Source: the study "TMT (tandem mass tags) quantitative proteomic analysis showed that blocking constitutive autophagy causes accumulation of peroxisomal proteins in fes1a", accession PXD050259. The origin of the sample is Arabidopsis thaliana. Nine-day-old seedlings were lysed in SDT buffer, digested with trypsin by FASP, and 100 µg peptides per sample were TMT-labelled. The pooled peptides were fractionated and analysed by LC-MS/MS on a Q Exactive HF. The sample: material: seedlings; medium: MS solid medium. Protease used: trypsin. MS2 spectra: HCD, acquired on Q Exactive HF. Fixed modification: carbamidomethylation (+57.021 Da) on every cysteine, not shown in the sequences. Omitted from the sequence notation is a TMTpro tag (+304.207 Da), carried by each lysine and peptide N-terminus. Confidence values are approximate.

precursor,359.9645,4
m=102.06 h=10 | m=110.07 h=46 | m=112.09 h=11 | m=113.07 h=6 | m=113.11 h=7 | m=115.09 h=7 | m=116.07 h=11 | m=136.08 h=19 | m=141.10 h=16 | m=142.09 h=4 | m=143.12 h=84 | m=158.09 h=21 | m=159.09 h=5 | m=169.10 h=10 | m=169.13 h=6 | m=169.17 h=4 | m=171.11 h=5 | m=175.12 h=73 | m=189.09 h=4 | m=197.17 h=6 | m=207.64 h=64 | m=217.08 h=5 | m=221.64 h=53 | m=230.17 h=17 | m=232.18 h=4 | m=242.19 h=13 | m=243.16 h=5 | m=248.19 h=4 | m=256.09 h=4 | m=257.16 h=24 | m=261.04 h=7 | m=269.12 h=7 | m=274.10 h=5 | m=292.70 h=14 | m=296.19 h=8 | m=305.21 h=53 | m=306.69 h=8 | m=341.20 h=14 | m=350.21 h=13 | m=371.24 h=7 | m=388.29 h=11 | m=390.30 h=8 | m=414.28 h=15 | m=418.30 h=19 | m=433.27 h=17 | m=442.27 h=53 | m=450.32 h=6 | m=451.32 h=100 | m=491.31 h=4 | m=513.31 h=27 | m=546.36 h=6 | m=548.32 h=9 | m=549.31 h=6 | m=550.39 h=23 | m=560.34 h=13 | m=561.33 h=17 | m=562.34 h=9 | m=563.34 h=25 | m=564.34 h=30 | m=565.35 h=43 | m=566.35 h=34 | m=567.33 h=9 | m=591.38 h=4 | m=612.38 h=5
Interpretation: HAVSEGTK (highly likely, 95%)
Modified residues: only the fixed ones; Elemental formula: C50[13C]14H107N13[15N]4O19; Explained intensity: 37%; Bonds covered: 5 of 7
Annotated peaks:
102.06: imm E
110.07: imm H
221.64: b1 2+
256.09: internal-SEG-H2O
257.16: b2 2+
274.10: internal-SEG
296.19: y3-H2O 2+
305.21: cleaved tag
306.69: b3 2+
341.20: b4-H2O 2+
350.21: b4 2+
414.28: a1
442.27: b1
451.32: y1
513.31: b2
591.38: y3-H2O
612.38: b3